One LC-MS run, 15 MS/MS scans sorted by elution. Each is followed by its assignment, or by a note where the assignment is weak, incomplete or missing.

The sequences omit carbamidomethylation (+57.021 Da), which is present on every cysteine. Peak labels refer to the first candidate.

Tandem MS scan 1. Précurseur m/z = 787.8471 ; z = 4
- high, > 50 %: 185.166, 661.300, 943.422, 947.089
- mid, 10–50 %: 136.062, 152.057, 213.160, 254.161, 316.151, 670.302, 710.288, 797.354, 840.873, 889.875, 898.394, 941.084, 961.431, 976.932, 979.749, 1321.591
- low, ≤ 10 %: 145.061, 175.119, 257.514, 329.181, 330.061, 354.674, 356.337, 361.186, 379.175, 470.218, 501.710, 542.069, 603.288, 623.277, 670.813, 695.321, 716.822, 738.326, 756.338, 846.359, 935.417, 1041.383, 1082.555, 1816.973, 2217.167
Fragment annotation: 175.12 -> y1; 361.19 -> y3; 1041.38 -> y10; 710.29 -> y14^2; 846.36 -> y17^2; 889.88 -> y18^2; 213.16 -> b2; 1082.56 -> b12; 943.42 -> y10-H3PO4; 1321.59 -> y14-H3PO4; 661.30 -> y14-H3PO4^2; 797.35 -> y17-H3PO4^2; 840.87 -> y18-H3PO4^2; 185.17 -> a2; 145.06 -> GS internal; 254.16 -> PR internal; 379.18 -> PGSH internal
Match: LVPRPGSGSSSGSSNSGSQPGSHPGSQS[Phospho]GSGER
Estimated confidence: 30%
Alternatives: LVPRPGSGSSSGSSNSGSQPGSHPGSQSGS[Phospho]GER, 30%; LVPRPGSGSSSGSSNSGSQPGSHPGS[Phospho]QSGSGER, 15%; LVPRPGSGSSSGSSNSGSQPGS[Phospho]HPGSQSGSGER, 15%
The peaks do not settle the modification site.

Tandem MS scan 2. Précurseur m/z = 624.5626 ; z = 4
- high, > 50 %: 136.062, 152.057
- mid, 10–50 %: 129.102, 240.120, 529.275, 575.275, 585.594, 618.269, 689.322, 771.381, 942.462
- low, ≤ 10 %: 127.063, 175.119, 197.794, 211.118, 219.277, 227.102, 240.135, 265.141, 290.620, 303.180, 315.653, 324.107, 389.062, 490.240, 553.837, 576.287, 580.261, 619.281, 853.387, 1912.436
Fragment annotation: 175.12 -> y1; 303.18 -> y3; 529.28 -> y5; 265.14 -> y5^2; 942.46 -> y9; 771.38 -> b7; 576.29 -> b11-NH3^2
Match: KPAS[Phospho]PPLPATQQEKPSQTPEAGR
Estimated confidence: 60%

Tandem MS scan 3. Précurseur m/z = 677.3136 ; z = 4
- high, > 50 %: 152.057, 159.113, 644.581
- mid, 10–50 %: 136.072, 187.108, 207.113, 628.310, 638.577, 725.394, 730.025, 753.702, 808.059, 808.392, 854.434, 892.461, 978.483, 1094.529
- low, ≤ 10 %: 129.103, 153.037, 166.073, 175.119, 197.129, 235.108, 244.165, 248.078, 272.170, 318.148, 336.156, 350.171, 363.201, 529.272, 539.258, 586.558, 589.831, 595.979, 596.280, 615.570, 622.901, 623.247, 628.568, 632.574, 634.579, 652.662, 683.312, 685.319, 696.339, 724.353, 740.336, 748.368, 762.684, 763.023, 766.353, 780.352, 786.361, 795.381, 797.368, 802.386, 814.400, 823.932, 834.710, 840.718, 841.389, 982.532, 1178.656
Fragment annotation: 175.12 -> y1; 272.17 -> y2; 529.27 -> y4; 725.39 -> y6; 363.20 -> y6^2; 854.43 -> y7; 982.53 -> y8; 1178.66 -> y10; 589.83 -> y10^2; 685.32 -> y17^3; 762.68 -> y19^3; 786.36 -> y20^3; 840.72 -> y21^3; 187.11 -> b2; 350.17 -> b3; 823.93 -> y14-H3PO4^2; 892.46 -> y15-H3PO4^2; 978.48 -> y17-H3PO4^2; 1094.53 -> y19-H3PO4^2; 159.11 -> a2; 336.16 -> YAT internal; 763.02 -> y19^3 13C
Match: SVYATMGDHENRS[Phospho]PVKEPVEQPR
Estimated confidence: 99%

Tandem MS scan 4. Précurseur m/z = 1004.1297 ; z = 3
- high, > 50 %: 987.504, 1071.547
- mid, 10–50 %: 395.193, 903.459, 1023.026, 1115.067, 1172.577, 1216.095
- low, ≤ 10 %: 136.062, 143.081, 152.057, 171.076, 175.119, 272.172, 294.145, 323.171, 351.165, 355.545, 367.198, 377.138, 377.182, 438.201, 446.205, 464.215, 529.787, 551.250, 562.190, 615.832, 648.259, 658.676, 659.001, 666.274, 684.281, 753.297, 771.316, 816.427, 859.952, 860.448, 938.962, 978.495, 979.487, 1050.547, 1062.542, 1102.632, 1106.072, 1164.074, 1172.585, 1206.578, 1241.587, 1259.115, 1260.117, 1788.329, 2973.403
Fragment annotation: 175.12 -> y1; 529.79 -> y9^2; 615.83 -> y11^2; 816.43 -> y15^2; 903.46 -> y17^2; 987.50 -> y19^2; 1023.03 -> y20^2; 1071.55 -> y21^2; 1115.07 -> y22^2; 1172.58 -> y23^2; 1216.10 -> y24^2; 978.50 -> y19-H2O^2; 1062.54 -> y21-H2O^2; 1164.07 -> y23-NH3^2; 294.15 -> b3-H3PO4; 395.19 -> b4-H3PO4; 562.19 -> b5-H2O; 684.28 -> b7-H3PO4; 771.32 -> b8-H3PO4
Match: [Gln->pyro-Glu]-QLS[Phospho]TSSDSPAPASSSSQVTASTSQQPVRR
Estimated confidence: 75%
Alternatives: [Gln->pyro-Glu]-QLST[Phospho]SSDSPAPASSSSQVTASTSQQPVRR, 15%; [Gln->pyro-Glu]-QLSTS[Phospho]SDSPAPASSSSQVTASTSQQPVRR, 10%
The peaks do not settle the modification site.

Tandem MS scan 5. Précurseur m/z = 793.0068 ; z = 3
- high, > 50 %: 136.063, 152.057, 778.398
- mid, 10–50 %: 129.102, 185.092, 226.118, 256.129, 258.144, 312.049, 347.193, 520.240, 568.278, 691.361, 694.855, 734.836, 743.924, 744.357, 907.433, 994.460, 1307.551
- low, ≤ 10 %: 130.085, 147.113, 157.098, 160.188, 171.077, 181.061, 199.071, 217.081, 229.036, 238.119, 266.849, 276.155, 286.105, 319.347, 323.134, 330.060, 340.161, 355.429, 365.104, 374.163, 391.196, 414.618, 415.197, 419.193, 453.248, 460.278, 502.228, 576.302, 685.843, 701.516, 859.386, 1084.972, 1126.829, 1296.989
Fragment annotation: 147.11 -> y1; 276.16 -> y2; 347.19 -> y3; 460.28 -> y4; 691.36 -> y7; 778.40 -> y8; 907.43 -> y9; 994.46 -> y10; 185.09 -> b2; 256.13 -> b3; 419.19 -> b4; 520.24 -> b5; 859.39 -> b8; 129.10 -> y1-H2O; 130.09 -> y1-NH3; 258.14 -> y2-H2O; 1307.55 -> y13-H3PO4; 238.12 -> b3-H2O; 502.23 -> b5-H2O; 157.10 -> a2; 391.20 -> a4; 340.16 -> PQN internal; 453.25 -> PQNL internal
Match: SPAYTPQNLDS[Phospho]ESESGSSIAEK
Estimated confidence: 95%

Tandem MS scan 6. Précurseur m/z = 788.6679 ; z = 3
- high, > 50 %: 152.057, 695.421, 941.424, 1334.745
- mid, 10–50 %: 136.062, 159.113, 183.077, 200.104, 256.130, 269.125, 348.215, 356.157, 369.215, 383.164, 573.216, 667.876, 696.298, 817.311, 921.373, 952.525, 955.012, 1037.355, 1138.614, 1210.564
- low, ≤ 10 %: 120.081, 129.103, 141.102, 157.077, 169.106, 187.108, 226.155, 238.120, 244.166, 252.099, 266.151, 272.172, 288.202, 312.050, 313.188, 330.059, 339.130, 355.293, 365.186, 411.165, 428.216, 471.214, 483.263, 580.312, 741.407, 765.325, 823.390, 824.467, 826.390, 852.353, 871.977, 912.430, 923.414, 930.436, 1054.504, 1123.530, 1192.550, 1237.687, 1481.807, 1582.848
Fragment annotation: 244.17 -> y2; 411.17 -> y3; 696.30 -> y6; 1037.36 -> y9; 369.22 -> b4; 826.39 -> b9; 941.42 -> b10; 1054.50 -> b11; 129.10 -> y1-H2O; 226.16 -> y2-H2O; 313.19 -> y3-H3PO4; 765.33 -> y7-H3PO4; 383.16 -> y7-H3PO4^2; 852.35 -> y8-H3PO4; 923.41 -> b10-H2O; 1123.53 -> b12-H2O; 1210.56 -> b13-H2O; 238.12 -> PAS-H2O internal; 256.13 -> PAS internal; 573.22 -> PSGSED internal
Match: LPASPSGSEDLSSVSSS[Phospho]PTSS[Phospho]PK
Estimated confidence: 85%

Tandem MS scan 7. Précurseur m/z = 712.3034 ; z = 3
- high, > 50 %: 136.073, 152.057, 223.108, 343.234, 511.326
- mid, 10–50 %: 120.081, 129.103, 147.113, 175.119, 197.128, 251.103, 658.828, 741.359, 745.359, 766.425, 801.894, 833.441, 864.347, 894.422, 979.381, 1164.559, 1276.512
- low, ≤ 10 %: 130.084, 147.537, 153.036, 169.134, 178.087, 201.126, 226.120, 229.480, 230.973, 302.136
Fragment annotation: 147.11 -> y1; 343.23 -> y3; 511.33 -> y5; 745.36 -> y13^2; 801.89 -> y14^2; 251.10 -> b2; 129.10 -> y1-H2O; 130.08 -> y1-NH3; 864.35 -> b8-H3PO4; 223.11 -> a2; 169.13 -> PV-CO internal; 197.13 -> PV internal; 120.08 -> imm. F
Match: SYS[Phospho]DLDSNREDFDPAPVK
Estimated confidence: 80%
Alternatives: S[Phospho]YSDLDSNREDFDPAPVK, 5%
The peaks do not settle the modification site.

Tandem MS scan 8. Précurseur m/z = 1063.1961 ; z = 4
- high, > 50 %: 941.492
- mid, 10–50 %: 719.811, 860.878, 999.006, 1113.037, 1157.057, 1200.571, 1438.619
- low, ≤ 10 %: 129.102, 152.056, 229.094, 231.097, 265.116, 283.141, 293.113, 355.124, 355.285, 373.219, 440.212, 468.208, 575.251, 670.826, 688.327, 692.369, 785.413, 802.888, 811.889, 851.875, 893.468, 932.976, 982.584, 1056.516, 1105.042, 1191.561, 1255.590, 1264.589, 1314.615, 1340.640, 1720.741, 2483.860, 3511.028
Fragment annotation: 982.58 -> y8; 692.37 -> y12^2; 785.41 -> y14^2; 941.49 -> y17^2; 999.01 -> y18^2; 1056.52 -> y19^2; 1157.06 -> y21^2; 1200.57 -> y22^2; 1264.59 -> y23^2; 932.98 -> y17-NH3^2; 1191.56 -> y22-H2O^2; 1255.59 -> y23-H2O^2; 355.12 -> b3-H2O; 468.21 -> b4-H2O; 231.10 -> a2
Match: EENIKDS[Phospho]S[Phospho]GQEDETQSSNDDPSQSVASQDAQEIIRPR
Estimated confidence: 30%
Alternatives: EENIKDS[Phospho]SGQEDETQS[Phospho]SNDDPSQSVASQDAQEIIRPR, 15%; EENIKDSS[Phospho]GQEDETQS[Phospho]SNDDPSQSVASQDAQEIIRPR, 15%; EENIKDS[Phospho]SGQEDET[Phospho]QSSNDDPSQSVASQDAQEIIRPR, 10%
The peaks do not settle the modification site.

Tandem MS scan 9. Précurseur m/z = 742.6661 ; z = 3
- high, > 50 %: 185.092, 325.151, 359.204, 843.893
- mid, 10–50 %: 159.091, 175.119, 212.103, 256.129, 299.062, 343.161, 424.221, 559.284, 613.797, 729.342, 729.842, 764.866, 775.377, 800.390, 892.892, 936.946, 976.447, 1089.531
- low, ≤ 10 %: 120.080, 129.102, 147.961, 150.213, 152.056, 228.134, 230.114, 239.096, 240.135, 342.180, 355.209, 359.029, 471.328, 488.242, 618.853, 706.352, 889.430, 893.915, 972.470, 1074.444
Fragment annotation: 175.12 -> y1; 359.20 -> y3; 488.24 -> y4; 559.28 -> y5; 706.35 -> y6; 892.89 -> y17^2; 185.09 -> b2; 256.13 -> b3; 343.16 -> b4; 342.18 -> y3-NH3; 775.38 -> y7-H3PO4; 976.45 -> y9-H3PO4; 1089.53 -> y10-H3PO4; 613.80 -> y11-H3PO4^2; 729.34 -> y14-H3PO4^2; 764.87 -> y15-H3PO4^2; 843.89 -> y17-H3PO4^2; 936.95 -> y19-H3PO4^2; 972.47 -> y20-H3PO4^2; 325.15 -> b4-H2O; 424.22 -> b5-H2O; 228.13 -> a3; 212.10 -> AAS-H2O internal; 230.11 -> AAS internal; 120.08 -> imm. F
Match: [Acetyl]-AAASVSAASGSHLSNS[Phospho]FAEPSR
Estimated confidence: 98%

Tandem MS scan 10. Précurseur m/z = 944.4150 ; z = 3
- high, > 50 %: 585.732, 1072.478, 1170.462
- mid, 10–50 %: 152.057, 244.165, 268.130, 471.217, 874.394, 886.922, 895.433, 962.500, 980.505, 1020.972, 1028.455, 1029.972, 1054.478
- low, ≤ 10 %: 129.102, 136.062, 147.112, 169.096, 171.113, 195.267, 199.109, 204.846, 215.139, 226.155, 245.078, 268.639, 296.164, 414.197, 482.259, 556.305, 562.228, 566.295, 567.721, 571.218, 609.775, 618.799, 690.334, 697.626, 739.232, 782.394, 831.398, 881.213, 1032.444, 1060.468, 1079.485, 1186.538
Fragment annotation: 147.11 -> y1; 244.17 -> y2; 1170.46 -> y10; 585.73 -> y10^2; 215.14 -> b2; 129.10 -> y1-H2O; 226.16 -> y2-H2O; 874.39 -> y8-H3PO4; 1072.48 -> y10-H3PO4; 482.26 -> b5-H3PO4; 562.23 -> b5-H2O; 980.51 -> b11-H3PO4; 1060.47 -> b11-H2O; 169.10 -> PA internal; 171.11 -> GI internal; 199.11 -> PT internal; 245.08 -> DE internal; 414.20 -> PTSQ internal; 471.22 -> PTSQG internal
Match: TLS[Phospho]PTPASATAPTSQGIPTSDEEST[Phospho]PK
Estimated confidence: 25%
Alternatives: TLS[Phospho]PTPASATAPTSQGIPTS[Phospho]DEESTPK, 20%; TLS[Phospho]PTPASATAPTSQGIPTSDEES[Phospho]TPK, 10%; TLSPT[Phospho]PASATAPTSQGIPTSDEEST[Phospho]PK, 10%
The peaks do not settle the modification site.

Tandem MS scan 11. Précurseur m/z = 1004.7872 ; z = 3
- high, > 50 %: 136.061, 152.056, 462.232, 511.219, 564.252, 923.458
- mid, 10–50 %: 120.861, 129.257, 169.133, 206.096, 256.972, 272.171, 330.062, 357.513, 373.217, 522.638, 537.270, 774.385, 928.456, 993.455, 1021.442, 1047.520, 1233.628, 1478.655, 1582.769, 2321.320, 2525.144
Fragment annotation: 373.22 -> y3; 1021.44 -> y9; 511.22 -> y9^2; 564.25 -> b6; 774.39 -> b8; 1047.52 -> b11; 923.46 -> y9-H3PO4; 462.23 -> y9-H3PO4^2; 1233.63 -> y12-H3PO4; 928.46 -> b10-H2O
Match: HGGSPQPLATTPLS[Phospho]QEPVNPPSEAS[Phospho]PTR
Estimated confidence: 45%
Alternatives: HGGSPQPLATT[Phospho]PLSQEPVNPPSEAS[Phospho]PTR, 5%; HGGSPQPLATTPLS[Phospho]QEPVNPPS[Phospho]EASPTR, 5%
The peaks do not settle the modification site.

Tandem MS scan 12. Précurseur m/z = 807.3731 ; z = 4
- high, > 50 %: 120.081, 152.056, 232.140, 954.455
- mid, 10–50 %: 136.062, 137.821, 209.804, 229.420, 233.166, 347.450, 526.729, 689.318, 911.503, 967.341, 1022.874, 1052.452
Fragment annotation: 232.14 -> y2; 689.32 -> y7; 1052.45 -> y10; 526.73 -> y10^2; 954.46 -> y10-H3PO4; 911.50 -> b8-H3PO4; 120.08 -> imm. F
Match: FSVIRPQT[Phospho]PPPQTPSSCLTPVS[Phospho]PGTSDGR
Estimated confidence: 25%
Alternatives: FS[Phospho]VIRPQTPPPQTPSSCLTPVS[Phospho]PGTSDGR, 20%; FSVIRPQTPPPQT[Phospho]PSSCLTPVS[Phospho]PGTSDGR, 5%
The peaks do not settle the modification site.

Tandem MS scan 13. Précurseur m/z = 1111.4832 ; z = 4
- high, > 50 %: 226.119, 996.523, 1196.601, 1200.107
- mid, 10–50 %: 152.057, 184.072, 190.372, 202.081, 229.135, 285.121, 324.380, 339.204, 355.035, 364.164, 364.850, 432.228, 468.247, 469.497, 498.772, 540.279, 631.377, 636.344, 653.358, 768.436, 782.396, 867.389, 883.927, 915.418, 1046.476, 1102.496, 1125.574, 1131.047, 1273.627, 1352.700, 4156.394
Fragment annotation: 631.38 -> y7; 768.44 -> y8; 996.52 -> y10; 498.77 -> y10^2; 1125.57 -> y11; 1196.60 -> y12; 1352.70 -> y14; 915.42 -> y18^2; 1046.48 -> y20^2; 540.28 -> b5; 653.36 -> b6; 782.40 -> b7; 636.34 -> b6-NH3; 184.07 -> SN-H2O internal; 202.08 -> SN internal; 226.12 -> PQ internal; 339.20 -> PQI internal; 468.25 -> PQIE internal
Match: LSNPQIEWQNS[Phospho]TIDSEDGEQFDNM[Oxidation]TDGVAEPMHGSLAGVK
Estimated confidence: 35%
Alternatives: LSNPQIEWQNSTIDS[Phospho]EDGEQFDNM[Oxidation]TDGVAEPMHGSLAGVK, 35%; LSNPQIEWQNST[Phospho]IDSEDGEQFDNM[Oxidation]TDGVAEPMHGSLAGVK, 20%
The peaks do not settle the modification site.

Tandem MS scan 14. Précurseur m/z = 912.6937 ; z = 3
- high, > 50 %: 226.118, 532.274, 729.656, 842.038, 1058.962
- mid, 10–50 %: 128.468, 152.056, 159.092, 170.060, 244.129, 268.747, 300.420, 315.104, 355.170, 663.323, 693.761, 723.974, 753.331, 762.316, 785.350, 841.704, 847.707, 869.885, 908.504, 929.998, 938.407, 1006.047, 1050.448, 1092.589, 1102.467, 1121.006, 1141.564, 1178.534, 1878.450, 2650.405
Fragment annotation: 532.27 -> y8^2; 663.32 -> y10^2; 355.17 -> b3; 869.89 -> y14-H3PO4^2; 938.41 -> y15-H3PO4^2; 1058.96 -> y18-H3PO4^2; 159.09 -> imm. W
Match: WPAS[Phospho]PGSHS[Phospho]NDDFDNWSTFRPR
Estimated confidence: 90%

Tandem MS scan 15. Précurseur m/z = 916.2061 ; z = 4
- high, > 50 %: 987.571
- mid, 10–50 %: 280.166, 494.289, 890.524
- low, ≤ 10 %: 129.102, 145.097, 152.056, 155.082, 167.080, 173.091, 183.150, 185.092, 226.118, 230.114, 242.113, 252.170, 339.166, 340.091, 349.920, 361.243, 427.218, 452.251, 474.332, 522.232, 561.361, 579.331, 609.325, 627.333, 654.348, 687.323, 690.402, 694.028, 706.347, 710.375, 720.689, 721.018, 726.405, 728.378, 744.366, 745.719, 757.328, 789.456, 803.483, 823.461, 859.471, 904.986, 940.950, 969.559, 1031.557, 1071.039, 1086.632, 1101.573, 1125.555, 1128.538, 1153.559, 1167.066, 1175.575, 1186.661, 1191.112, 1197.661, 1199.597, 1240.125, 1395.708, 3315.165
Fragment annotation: 361.24 -> y3; 474.33 -> y4; 561.36 -> y5; 690.40 -> y6; 803.48 -> y7; 890.52 -> y8; 987.57 -> y9; 494.29 -> y9^2; 1086.63 -> y10; 173.09 -> b2; 340.09 -> b3; 1128.54 -> b10; 1199.60 -> b11; 1395.71 -> b13; 129.10 -> y1-H2O; 969.56 -> y9-H2O; 1197.66 -> y11-NH3; 1125.56 -> y20-NH3^2; 155.08 -> b2-H2O; 242.11 -> b3-H3PO4; 339.17 -> b4-H3PO4; 452.25 -> b5-H3PO4; 1175.58 -> b22-H3PO4^2; 145.10 -> a2; 167.08 -> PS-H2O internal; 185.09 -> PS internal; 230.11 -> TQ internal; 427.22 -> PSLE internal; 627.33 -> PSLESL internal
Match: TAS[Phospho]PLPLRPDAPVEKS[Phospho]PEETATQVPSLESLTLK
Estimated confidence: 70%
Alternatives: TAS[Phospho]PLPLRPDAPVEKSPEET[Phospho]ATQVPSLESLTLK, 15%; TAS[Phospho]PLPLRPDAPVEKSPEETAT[Phospho]QVPSLESLTLK, 10%
The peaks do not settle the modification site.

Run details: The material is from Homo sapiens. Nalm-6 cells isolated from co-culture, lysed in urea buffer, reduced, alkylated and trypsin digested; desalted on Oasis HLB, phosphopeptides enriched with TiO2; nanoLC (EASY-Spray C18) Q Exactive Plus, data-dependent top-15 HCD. enzyme=trypsin.